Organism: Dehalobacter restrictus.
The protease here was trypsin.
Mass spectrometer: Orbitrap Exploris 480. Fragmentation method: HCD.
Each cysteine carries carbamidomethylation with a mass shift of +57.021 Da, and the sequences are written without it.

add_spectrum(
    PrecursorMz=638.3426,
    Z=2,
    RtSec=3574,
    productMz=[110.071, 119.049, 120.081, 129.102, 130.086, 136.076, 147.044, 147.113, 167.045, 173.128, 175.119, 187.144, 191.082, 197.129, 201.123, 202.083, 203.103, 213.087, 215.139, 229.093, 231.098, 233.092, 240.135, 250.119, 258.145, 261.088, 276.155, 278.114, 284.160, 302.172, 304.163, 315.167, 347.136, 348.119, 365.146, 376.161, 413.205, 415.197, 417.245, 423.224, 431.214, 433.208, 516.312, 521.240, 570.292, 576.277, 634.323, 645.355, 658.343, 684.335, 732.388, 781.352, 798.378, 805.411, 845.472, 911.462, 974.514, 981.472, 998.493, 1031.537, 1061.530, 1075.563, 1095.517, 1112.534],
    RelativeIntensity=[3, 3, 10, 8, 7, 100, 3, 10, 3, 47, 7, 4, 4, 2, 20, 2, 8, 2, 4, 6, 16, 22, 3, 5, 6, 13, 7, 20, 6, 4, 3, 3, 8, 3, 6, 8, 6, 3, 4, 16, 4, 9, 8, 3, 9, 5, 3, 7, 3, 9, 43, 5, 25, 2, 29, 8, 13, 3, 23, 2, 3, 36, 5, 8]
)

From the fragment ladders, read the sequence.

Precursor record: m/z 638.3426 | charge 2+ | neutral mass 1274.671 Da.

Take water plus a proton (19.018) as the start and read the y series from the C-terminus:
y1 175.119: +156.101 = R
y2 304.163: +129.044 = E
y3 417.245: +113.082 = L/I
y4 516.312: +99.067 = V
y5 645.355: +129.043 = E
y6 732.388: +87.033 = S
y7 845.472: +113.084 = L/I
y8 974.514: +129.042 = E
y9 1075.563: +101.049 = T
What remains between the final y ion and the whole peptide (MH+)? 200.11 = a gap that fits L/I + S, or T + V (order open)

Series: b; read from: N-terminus; start: a proton (1.007):
b2 201.123: +200.116 = a gap that fits L/I + S, or T + V (order open)
b3 302.172: +101.049 = T
b4 431.214: +129.042 = E

What the steps support is [200.116 Da]TELSEVLER; they leave the rest open. Read L as L or I.

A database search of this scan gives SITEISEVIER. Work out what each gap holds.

Gap 200.116 -> SI (200.116)
Whole peptide: calculated 1274.672 Da, measured 1274.671.

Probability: 99%
Labelled peaks:
m/z 173.128: a2
m/z 175.119: y1
m/z 201.123: b2
m/z 284.160: b3-H2O
m/z 302.172: b3
m/z 304.163: y2
m/z 413.205: b4-H2O
m/z 417.245: y3
m/z 431.214: b4
m/z 516.312: y4
m/z 645.355: y5
m/z 732.388: y6
m/z 845.472: y7
m/z 974.514: y8
m/z 1075.563: y9